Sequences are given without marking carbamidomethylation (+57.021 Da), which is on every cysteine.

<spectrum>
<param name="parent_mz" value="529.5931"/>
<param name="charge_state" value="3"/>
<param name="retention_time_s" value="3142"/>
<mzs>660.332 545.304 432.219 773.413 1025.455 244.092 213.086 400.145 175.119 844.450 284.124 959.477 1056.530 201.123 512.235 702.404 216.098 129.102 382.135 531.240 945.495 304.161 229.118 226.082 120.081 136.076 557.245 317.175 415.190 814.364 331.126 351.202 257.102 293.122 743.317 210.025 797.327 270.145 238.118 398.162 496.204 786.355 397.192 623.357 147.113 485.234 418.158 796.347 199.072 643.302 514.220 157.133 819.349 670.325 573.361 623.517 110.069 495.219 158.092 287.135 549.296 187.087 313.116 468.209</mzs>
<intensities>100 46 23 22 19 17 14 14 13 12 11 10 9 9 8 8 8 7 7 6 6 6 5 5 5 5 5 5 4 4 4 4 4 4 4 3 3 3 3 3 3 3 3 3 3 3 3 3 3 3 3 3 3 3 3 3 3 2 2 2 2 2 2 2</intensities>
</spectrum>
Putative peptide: NESSLPDALDIQER - 0.99
Mods: none | Elemental formula: C65H107N19O27 | Matched intensity: 73% | Cleavages seen: 12 of 13 | Protein match: GPN-loop GTPase 2 (SMACR_04765, A0A8S9A4F8) | Protein positions: 276-289 | Measured neutral mass: 1585.757 Da | Order not shown by the fragments: N1-E2
Peak annotations:
175.119  y1
304.161  y2
432.219  y3
545.304  y4
660.332  y5
773.413  y6
844.450  y7
959.477  y8
1056.530  y9
244.092  b2
331.126  b3
418.158  b4
531.240  b5
743.317  b7
814.364  b8
158.092  y1-NH3
287.135  y2-NH3
415.190  y3-NH3
643.302  y5-NH3
226.082  b2-H2O
313.116  b3-H2O
400.145  b4-H2O
796.347  b8-H2O
797.327  b8-NH3
216.098  a2
201.123  internal-SL
213.086  internal-PD
229.118  internal-LD
284.124  internal-PDA
512.235  internal-PDALD

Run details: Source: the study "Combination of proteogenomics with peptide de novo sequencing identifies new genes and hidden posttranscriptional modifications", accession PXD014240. The specimen is from Sordaria macrospora. Sample details: strain: R19027 (wild type); genotype: wild type; genome: PRJNA391581; material: mycelium; time: 7 days; medium: BMM liquid medium; method: trypsin digestion, pH 8. The digest was prepared with trypsin.